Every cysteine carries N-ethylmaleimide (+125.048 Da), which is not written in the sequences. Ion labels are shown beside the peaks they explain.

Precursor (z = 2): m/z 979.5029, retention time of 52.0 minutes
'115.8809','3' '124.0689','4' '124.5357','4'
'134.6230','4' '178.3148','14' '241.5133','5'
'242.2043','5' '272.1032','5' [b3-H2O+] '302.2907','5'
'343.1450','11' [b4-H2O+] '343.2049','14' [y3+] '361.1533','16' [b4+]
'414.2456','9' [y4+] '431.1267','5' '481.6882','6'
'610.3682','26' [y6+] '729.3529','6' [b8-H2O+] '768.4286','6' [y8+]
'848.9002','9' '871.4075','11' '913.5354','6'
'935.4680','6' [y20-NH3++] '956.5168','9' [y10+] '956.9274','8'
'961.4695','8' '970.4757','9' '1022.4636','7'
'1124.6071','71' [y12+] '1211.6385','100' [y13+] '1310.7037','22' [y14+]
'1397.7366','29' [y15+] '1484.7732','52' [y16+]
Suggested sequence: AMSAISSVSPASTSAPVAPAR - very high
Monoisotopic mass: 1956.9939 Da; Precursor mass error: -1.3 ppm; Explained intensity: 77%; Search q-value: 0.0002

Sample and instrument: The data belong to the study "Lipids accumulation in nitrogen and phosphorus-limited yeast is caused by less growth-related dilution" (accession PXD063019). The study covers Yarrowia lipolytica and Rhodotorula toruloides. Sample conditions: strain: IFO0880; material: cells; method: label-free data-dependent acquisition, Orbitrap Fusion Lumos. Proteins were subjected to digestion with trypsin. Fragmentation used: HCD.